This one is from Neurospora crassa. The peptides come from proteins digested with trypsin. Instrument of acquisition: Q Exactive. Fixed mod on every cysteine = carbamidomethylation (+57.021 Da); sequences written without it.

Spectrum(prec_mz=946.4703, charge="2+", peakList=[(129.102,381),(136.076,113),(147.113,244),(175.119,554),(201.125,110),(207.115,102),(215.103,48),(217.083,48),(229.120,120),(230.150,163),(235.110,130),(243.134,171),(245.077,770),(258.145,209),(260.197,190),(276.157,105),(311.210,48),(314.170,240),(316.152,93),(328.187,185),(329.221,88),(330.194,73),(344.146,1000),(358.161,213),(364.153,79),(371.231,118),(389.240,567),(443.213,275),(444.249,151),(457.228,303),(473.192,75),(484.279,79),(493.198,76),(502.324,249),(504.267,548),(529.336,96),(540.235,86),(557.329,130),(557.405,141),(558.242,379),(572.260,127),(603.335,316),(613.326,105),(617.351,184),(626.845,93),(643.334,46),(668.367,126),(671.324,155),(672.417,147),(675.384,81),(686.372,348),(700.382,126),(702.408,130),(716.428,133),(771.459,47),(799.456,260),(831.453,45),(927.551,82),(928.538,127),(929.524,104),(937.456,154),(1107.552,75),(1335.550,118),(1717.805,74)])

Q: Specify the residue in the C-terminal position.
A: Arginine [R].

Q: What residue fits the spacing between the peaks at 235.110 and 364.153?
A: The peaks are 129.043 apart, matching glutamate (E) with residue mass 129.043.

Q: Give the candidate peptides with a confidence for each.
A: YAEEFKAEHDDLIRR (prob. 99%)

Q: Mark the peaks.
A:
136.08 → immonium Y
175.12 → y1
207.12 → a2
235.11 → b2
364.15 → b3
493.20 → b4
626.85 → y10^2
672.42 → y5
700.38 → y11^2
937.46 → parent-H2O^2
1107.55 → y9-NH3
1335.55 → b11
1717.81 → b14